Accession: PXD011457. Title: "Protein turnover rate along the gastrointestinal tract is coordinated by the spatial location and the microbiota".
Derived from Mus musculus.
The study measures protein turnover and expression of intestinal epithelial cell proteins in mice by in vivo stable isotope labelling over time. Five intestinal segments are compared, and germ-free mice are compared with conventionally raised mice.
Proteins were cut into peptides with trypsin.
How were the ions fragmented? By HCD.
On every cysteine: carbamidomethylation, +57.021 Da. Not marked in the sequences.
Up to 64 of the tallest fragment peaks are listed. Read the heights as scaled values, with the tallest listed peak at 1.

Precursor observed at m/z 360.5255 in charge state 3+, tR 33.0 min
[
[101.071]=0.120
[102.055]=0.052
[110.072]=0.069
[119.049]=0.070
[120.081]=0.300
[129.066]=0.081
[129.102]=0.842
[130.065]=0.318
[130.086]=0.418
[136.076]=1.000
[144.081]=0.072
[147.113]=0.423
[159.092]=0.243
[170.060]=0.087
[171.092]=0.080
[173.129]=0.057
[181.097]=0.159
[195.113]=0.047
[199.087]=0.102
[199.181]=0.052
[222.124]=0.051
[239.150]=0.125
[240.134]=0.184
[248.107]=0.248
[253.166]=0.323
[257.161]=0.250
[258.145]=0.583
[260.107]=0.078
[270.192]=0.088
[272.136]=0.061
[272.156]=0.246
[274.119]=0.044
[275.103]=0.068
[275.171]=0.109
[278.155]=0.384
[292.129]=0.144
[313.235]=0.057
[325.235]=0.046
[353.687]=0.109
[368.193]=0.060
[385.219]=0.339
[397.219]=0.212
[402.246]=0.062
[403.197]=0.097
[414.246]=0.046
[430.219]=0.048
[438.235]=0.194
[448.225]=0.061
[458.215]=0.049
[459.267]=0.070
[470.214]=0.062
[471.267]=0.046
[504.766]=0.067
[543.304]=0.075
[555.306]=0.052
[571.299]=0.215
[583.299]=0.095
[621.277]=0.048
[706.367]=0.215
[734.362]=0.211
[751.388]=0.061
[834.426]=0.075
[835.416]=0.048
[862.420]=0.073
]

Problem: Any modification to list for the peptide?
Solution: None.

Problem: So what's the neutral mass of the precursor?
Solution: With 1.00728 as the proton mass, (m/z − 1.00728) × 3 = 1078.555 Da.

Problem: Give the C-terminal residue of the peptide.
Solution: Lysine (K)

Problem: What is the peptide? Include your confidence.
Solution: {"VTGGRNGYGAK": "good, 95%"}

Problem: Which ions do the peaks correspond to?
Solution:
y1-H2O: 129.102
y1-NH3: 130.086
imm. Y: 136.076
y1: 147.113
a2: 173.129
b3-H2O: 240.134
y3-H2O: 257.161
b3: 258.145
y3: 275.171
internal YGA: 292.129
b8^2: 403.197
y4: 438.235
b5: 471.267
a9: 834.426
b9: 862.420

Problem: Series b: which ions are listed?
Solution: b3, b5, b8 and b9.

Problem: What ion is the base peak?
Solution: m/z 136.076 is due to imm. Y, that is, the immonium ion of tyrosine.